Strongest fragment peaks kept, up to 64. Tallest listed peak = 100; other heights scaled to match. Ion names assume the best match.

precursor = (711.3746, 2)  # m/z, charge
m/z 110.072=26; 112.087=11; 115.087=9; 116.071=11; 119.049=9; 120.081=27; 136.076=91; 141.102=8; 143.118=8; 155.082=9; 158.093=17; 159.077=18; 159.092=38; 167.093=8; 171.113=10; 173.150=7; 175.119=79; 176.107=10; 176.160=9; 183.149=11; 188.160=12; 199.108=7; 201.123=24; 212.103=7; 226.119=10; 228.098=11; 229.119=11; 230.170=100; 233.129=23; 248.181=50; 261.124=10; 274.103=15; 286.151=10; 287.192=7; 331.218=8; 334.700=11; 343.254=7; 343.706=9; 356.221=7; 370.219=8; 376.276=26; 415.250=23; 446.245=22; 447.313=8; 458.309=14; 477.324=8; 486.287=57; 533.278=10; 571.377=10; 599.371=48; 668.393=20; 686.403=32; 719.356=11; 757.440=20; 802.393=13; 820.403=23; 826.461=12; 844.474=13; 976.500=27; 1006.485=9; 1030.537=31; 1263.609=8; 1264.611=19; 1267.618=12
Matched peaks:
112.09,R-17 immonium
158.09,y1-17
159.09,W immonium
175.12,y1
230.17,tag ion
286.15,y2-17
331.22,b1
446.25,b2
533.28,b3
719.36,b4
802.39,b5-18
820.40,b5
976.50,y7
1006.49,b6
Putative IDs:
#1 (+229.16)-TDSWTWLQR - 99%
Formula: C62[13C]4H97N16[15N]O18; Monoisotopic mass: 1420.7302 Da; Precursor mass error: +3.1 ppm; Explained intensity: 31%; Bonds covered: 7 of 8; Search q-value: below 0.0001; Protein match: Tyrosine--tRNA ligase (tyrS, Q31K19); Residues: 2-10; Observed mass: 1420.735 Da; Order not shown by the fragments: L7-Q8

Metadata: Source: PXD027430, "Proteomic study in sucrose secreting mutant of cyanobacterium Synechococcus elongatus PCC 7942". The sample comes from Synechococcus elongatus PCC 7942 = FACHB-805. Proteomic analysis of a Synechococcus elongatus PCC 7942 strain engineered for inducible sucrose secretion, to see how sucrose export changes the proteome. Samples were TMT-labelled and pooled, so the single run holds several conditions mixed together. Sample conditions: strain: PCC 7942. Peptides were generated by digestion with trypsin. Instrument: Q Exactive HF.